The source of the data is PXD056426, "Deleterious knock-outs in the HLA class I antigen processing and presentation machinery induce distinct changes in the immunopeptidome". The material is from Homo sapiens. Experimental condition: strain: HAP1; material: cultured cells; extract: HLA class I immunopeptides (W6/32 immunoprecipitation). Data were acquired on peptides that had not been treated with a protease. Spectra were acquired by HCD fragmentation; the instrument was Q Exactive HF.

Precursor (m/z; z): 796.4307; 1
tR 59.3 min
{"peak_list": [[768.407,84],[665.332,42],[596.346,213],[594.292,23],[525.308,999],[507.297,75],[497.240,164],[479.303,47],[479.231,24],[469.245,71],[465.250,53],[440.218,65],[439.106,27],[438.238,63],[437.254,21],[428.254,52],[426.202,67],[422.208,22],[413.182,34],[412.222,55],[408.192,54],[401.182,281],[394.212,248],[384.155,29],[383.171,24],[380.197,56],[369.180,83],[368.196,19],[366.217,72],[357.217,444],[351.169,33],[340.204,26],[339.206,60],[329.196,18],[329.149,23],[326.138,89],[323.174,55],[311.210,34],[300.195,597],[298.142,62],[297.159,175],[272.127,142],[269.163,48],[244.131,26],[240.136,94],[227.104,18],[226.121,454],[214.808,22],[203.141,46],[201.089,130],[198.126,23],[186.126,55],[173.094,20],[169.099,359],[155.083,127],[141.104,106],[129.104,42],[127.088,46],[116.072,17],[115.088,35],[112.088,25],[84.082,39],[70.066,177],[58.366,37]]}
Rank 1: AEAPAGPAL
Certainty: very high
Other candidates: none
Calculated monoisotopic mass: 795.4127 Da
Mass error: +13.5 ppm
Intensity explained: 77%
Bonds covered: 7 of 8
From protein: Nuclear cap-binding protein subunit 3 (NCBP3, Q53F19)
Residues: 13-21
Measured neutral mass: 795.423 Da
Fragment annotation: imm(P) = 70.066, internal-GP-CO = 127.088, internal-AP-CO = 141.104, internal-GP = 155.083, internal-AP = 169.099, a2 = 173.094, b2 = 201.089, y2 = 203.141, internal-PAG = 226.121, internal-APA = 240.136, a3 = 244.131, b3 = 272.127, internal-APAG = 297.159, internal-EAP = 298.142, y3 = 300.195, internal-PAGP = 323.174, y4-H2O = 339.206, y4-H2O 13C = 340.204, b4-H2O = 351.169, y4 = 357.217, b4 = 369.180, internal-PAGPA = 394.212, a5 = 412.222, b5-H2O = 422.208, y5 = 428.254, b5 = 440.218, a6 = 469.245, b6-H2O = 479.231, b6 = 497.240, y6 = 525.308, b7 = 594.292, y7 = 596.346, b8 = 665.332